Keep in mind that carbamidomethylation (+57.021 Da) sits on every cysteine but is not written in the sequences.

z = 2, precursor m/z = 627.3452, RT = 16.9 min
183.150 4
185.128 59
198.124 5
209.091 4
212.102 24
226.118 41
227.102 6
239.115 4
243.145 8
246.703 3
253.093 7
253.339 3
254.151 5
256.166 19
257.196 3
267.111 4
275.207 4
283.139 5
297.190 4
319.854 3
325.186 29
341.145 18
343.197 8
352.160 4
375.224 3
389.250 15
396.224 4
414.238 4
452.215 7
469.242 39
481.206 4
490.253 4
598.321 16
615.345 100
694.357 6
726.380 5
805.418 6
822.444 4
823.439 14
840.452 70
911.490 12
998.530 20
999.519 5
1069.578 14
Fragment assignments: 275.207 (y2) | 389.250 (y3) | 615.345 (y5) | 840.452 (y7) | 911.490 (y8) | 998.530 (y9) | 1069.578 (y10) | 185.128 (b2) | 256.166 (b3) | 343.197 (b4) | 414.238 (b5) | 257.196 (y2-H2O) | 598.321 (y5-NH3) | 726.380 (y6-NH3) | 822.444 (y7-H2O) | 823.439 (y7-NH3) | 325.186 (b4-H2O) | 396.224 (b5-H2O) | 198.124 (int PQ-CO) | 209.091 (int PE-H2O) | 226.118 (int PQ) | 227.102 (int PE) | 243.145 (int NK) | 341.145 (int PEN) | 452.215 (int PQPE) | 469.242 (int PENK)
Ranking: {"ALASAPQPENKK": "firm, 99%"}
Modifications: none
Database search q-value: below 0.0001
Source protein: Dynein heavy chain (LMXM_13_1650, E9API9)
Species: Leishmania mexicana
Observed mass: 1252.676 Da
Residues the ladder does not order: A1-L2, P6-Q7, P8-E9

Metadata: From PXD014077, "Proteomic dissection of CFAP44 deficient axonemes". The biological source of the sample is Leishmania mexicana MHOM/GT/2001/U1103. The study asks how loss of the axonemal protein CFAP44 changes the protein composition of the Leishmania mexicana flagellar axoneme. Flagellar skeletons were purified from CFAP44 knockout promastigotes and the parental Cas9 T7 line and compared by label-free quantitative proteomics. Conditions of this sample: strain: MHOM/GT/2001/U1103 Cas9 T7; material: flagellar skeletons (axonemes) of promastigotes; genotype: parental (Cas9 T7); extract: detergent- and salt-insoluble flagellar skeleton fraction. Proteolysis: trypsin. MS2 spectra: HCD, acquired on Q Exactive.